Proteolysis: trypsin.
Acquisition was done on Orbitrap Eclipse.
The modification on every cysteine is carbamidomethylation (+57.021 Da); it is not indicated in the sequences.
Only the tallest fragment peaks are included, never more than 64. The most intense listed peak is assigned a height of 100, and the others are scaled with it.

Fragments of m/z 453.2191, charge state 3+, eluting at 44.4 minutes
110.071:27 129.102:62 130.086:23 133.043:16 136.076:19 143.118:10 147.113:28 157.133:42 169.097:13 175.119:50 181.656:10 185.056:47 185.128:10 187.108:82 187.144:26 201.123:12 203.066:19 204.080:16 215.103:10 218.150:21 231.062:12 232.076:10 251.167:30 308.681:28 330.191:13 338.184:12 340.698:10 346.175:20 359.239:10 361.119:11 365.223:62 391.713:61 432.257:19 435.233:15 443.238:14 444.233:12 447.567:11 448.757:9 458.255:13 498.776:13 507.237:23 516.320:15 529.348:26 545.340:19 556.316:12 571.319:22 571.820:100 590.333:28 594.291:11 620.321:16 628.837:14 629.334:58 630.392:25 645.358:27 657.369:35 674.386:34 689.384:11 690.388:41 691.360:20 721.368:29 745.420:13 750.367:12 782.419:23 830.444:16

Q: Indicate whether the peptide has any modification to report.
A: No modifications to list.

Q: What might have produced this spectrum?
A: DDMTLHEAQVAK
Probability: 0.99
Close rivals: none

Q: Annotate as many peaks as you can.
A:
ion	m/z
y1	147.113
y2	218.150
y5	516.320
y6	645.358
y7	782.419
y7^2	391.713
y9^2	498.776
b2	231.062
y1-H2O	129.102
y1-NH3	130.086
y2-NH3	201.123
a2	203.066
immonium H	110.071

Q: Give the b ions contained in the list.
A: b2.

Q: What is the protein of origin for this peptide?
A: Methoxy mycolic acid synthase MmaA3 (mmaA3, P0CH91), residues 47 to 58.

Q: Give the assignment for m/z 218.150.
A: The peak at m/z 218.150 is the ion y2, which here means the last 2 residues (AK), charge 1+.

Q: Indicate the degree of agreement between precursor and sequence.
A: That is an error of +0.8 ppm, since the calculated m/z is 453.2187.